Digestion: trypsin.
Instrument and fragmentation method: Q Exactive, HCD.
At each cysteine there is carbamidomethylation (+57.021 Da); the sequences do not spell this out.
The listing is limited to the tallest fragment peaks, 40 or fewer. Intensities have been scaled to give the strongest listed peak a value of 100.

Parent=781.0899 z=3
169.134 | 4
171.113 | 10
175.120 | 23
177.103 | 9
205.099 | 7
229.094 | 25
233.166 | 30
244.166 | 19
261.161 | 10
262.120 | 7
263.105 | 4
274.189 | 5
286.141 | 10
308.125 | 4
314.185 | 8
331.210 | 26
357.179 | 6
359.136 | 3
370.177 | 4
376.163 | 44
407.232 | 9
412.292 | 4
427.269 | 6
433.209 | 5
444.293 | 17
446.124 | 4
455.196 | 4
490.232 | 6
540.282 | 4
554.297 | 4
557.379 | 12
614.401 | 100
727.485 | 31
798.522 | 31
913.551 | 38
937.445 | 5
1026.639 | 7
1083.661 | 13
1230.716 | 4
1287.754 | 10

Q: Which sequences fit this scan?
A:
- FISGYTQGTVGFGLDAIGLLGVR, 99%

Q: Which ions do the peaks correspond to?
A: 171.11 = internal GL; 175.12 = y1; 177.10 = internal GF-28; 205.10 = internal GF; 233.17 = a2; 261.16 = b2; 262.12 = internal GFG; 274.19 = y2; 286.14 = internal GLD; 308.13 = internal SGY; 314.19 = y3-17; 331.21 = y3; 357.18 = internal GLDA; 427.27 = y4-17; 433.21 = internal FGLD; 444.29 = y4; 557.38 = y5; 614.40 = y6; 727.49 = y7; 798.52 = y8; 913.55 = y9; 937.45 = b9-18; 1026.64 = y10; 1083.66 = y11; 1230.72 = y12; 1287.75 = y13

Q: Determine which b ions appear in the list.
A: b2.